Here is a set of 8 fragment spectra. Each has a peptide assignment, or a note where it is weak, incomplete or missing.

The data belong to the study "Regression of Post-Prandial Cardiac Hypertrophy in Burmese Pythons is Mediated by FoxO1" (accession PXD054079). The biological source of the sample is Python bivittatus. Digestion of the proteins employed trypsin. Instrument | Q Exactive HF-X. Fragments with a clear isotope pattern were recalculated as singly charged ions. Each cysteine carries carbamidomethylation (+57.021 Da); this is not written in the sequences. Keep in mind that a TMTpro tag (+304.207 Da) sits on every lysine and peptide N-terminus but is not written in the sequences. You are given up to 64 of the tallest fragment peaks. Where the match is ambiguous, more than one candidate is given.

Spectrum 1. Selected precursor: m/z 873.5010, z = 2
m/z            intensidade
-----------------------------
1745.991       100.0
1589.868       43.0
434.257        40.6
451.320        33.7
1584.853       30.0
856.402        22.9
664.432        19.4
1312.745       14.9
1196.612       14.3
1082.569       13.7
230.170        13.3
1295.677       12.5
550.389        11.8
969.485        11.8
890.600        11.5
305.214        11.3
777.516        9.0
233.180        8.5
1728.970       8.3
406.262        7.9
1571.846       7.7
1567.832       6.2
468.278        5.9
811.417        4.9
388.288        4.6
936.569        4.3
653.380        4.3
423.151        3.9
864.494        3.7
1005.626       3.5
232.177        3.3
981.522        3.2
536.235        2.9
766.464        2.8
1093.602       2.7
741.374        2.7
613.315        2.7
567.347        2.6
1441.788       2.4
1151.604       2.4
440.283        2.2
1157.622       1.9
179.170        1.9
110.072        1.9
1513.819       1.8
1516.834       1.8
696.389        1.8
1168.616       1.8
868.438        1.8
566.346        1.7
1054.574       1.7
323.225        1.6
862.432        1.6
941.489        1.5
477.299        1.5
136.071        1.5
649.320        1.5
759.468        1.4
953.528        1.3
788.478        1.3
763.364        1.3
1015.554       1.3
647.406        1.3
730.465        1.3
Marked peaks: 451.320 [y(1) +K] | 566.346 [y(2) +D] | 653.380 [y(3) +S] | 766.464 [y(4) +I] | 936.569 [y(6) +GI] | 468.278 [b(1) +Y] | 567.347 [b(2) +V] | 696.389 [b(3) +E] | 1295.677 [b(9)] | 864.494 [precursor-H2O^2] | 1745.991 [precursor] | 305.214 [whole tag]
Sequence: YVENGIISDK, 0.90
Modifications: only the fixed ones
Formula: C66[13C]14H130N14[15N]4O24
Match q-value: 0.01

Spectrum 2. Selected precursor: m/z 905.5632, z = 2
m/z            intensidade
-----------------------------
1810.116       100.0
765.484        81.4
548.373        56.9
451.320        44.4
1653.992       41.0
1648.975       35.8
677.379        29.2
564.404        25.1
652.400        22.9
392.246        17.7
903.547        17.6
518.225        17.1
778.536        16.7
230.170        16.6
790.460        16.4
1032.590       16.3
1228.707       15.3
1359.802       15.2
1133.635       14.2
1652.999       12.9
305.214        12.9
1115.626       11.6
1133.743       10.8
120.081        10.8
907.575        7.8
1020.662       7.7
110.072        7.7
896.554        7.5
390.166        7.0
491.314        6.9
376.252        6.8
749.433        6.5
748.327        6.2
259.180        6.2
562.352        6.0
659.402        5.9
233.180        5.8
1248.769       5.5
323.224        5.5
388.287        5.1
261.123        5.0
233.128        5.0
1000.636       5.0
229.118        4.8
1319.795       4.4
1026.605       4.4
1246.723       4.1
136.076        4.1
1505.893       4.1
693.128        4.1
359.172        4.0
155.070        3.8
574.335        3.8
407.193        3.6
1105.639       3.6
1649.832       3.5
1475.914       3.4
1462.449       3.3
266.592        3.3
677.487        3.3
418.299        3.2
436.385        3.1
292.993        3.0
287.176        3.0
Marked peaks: 451.320 [y(1) +K] | 564.404 [y(2) +L] | 677.487 [y(3) +L] | 778.536 [y(4) +T] | 1133.743 [y(7) +RAQ] | 418.299 [b(1) +I] | 1032.590 [b(6)] | 1133.635 [b(7) +T] | 1246.723 [b(8) +L] | 1359.802 [b(9) +L] | 1115.626 [b(7)-H2O] | 1228.707 [b(8)-H2O] | 1105.639 [a(7)] | 896.554 [precursor-H2O^2] | 1810.116 [precursor] | 305.214 [whole tag]
Sequence: IMQRAQTLLK, 0.85
Modifications: only the fixed ones
Formula: C68[13C]14H146N18[15N]4O20S
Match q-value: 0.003

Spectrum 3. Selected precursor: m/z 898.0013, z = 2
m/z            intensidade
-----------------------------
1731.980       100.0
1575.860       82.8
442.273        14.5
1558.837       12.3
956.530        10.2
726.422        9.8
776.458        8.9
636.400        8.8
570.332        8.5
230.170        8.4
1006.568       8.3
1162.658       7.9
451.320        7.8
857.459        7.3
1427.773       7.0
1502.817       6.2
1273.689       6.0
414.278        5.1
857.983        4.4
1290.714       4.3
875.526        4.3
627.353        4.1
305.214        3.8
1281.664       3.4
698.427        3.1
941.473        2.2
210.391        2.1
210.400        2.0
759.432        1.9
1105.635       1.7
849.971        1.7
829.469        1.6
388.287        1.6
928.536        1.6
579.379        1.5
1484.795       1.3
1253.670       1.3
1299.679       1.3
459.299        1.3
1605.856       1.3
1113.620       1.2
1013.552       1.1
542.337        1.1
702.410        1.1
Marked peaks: none made
Sequence: no peptide assigned

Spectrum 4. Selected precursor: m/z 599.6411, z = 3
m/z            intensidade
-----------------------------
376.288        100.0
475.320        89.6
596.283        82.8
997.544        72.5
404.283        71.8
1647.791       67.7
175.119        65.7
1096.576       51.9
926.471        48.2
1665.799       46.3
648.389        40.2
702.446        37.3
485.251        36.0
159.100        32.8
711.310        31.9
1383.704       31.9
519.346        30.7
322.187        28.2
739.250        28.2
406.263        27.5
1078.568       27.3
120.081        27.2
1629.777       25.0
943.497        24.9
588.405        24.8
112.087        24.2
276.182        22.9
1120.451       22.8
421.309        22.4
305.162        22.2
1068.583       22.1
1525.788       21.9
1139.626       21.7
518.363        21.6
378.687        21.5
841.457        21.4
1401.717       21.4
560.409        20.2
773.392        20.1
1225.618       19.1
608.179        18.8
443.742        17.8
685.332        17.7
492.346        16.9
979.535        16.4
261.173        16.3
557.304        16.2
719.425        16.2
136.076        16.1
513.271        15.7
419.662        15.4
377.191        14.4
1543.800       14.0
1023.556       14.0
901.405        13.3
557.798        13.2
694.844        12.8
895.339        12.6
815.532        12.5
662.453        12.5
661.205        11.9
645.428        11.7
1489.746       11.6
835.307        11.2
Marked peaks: none made
Sequence: none found

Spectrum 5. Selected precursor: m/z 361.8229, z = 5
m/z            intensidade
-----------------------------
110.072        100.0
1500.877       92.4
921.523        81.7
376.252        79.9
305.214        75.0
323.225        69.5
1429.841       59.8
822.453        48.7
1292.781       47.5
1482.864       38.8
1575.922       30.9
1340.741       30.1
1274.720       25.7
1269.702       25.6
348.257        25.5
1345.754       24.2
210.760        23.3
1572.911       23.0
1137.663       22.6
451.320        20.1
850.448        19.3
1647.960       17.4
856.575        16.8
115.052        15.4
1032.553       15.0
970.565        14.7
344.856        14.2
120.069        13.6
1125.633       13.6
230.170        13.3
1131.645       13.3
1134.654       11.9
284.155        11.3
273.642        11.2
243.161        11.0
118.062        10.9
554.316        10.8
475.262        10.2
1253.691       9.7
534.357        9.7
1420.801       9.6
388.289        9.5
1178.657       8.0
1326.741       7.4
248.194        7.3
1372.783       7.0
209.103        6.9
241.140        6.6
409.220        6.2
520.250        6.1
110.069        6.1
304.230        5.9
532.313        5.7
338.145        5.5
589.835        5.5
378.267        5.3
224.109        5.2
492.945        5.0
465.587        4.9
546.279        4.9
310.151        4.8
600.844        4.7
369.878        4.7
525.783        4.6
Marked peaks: none made
Sequence: unknown

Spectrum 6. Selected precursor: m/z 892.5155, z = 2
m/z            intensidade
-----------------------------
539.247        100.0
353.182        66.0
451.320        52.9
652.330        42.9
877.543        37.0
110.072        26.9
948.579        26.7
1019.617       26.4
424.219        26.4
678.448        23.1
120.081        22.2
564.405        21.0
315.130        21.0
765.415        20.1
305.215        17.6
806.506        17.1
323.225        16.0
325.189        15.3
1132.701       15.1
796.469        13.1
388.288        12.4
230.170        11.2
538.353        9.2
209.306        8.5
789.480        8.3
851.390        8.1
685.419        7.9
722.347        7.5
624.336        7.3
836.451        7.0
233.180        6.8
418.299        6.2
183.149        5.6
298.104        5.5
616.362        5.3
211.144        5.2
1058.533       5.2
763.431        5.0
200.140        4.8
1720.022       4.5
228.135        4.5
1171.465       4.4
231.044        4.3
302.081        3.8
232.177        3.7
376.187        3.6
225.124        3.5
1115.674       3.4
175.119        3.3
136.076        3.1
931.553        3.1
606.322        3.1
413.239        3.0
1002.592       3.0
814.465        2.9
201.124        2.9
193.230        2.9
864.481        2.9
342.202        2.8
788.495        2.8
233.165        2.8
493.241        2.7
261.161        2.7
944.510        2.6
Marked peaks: none made
Sequence: none found

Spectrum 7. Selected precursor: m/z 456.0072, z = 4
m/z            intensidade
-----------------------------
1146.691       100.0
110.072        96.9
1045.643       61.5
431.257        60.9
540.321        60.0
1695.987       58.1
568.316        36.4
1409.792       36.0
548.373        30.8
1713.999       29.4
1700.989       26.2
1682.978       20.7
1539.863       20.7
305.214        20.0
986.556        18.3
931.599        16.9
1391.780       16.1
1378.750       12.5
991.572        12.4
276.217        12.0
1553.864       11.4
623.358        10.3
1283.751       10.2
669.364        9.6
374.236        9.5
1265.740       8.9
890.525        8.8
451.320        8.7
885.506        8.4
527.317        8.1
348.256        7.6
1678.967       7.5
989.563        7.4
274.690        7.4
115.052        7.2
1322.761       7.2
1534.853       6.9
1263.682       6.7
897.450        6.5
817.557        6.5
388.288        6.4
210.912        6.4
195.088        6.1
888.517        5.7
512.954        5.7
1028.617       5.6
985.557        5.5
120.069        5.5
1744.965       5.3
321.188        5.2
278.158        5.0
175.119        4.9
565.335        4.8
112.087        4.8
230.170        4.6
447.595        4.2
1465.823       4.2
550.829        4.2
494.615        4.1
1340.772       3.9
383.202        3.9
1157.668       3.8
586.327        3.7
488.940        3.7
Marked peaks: none made
Sequence: unknown

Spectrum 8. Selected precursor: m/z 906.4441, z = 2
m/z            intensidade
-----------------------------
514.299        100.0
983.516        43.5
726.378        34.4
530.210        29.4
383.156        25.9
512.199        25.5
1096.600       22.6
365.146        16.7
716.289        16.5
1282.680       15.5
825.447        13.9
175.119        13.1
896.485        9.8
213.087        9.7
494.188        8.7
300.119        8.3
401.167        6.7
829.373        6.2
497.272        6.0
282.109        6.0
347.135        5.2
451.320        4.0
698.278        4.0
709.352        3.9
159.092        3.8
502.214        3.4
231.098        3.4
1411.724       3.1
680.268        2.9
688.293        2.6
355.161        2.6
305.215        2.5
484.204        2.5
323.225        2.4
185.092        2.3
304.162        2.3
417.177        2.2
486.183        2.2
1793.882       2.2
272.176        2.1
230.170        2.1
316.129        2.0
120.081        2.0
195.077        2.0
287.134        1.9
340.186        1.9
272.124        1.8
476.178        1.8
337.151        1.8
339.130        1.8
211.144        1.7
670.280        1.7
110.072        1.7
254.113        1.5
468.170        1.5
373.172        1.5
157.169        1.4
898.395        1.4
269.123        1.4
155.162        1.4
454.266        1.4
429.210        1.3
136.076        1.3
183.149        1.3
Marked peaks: none made
Sequence: no reliable match